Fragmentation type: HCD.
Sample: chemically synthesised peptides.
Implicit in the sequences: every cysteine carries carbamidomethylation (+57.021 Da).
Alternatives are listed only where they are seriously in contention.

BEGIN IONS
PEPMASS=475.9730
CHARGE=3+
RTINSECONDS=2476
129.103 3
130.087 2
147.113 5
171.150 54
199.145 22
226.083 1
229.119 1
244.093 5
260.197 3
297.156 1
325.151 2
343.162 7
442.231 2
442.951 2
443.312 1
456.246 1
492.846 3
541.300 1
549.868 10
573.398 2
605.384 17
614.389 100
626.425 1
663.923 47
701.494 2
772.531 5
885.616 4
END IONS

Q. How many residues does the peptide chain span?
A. The peptide has 13 residues.

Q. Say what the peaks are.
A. 147.113 (y1), 260.197 (y2), 573.398 (y5), 701.494 (y6), 772.531 (y7), 885.616 (y8), 443.312 (y8++), 492.846 (y9++), 549.868 (y10++), 614.389 (y11++), 663.923 (y12++), 442.951 (y12+++), 199.145 (b2), 442.231 (b4), 541.300 (b5), 129.103 (y1-H2O), 130.087 (y1-NH3), 605.384 (y11-H2O++), 171.150 (a2), 226.083 (EN-H2O internal), 229.119 (VE internal), 244.093 (EN internal), 325.151 (VEN-H2O internal), 343.162 (VEN internal), 456.246 (ENVI internal)

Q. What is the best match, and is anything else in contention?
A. VVENVIAKSLLIK
Estimated confidence: near certain, 99%
Lower-ranked matches: none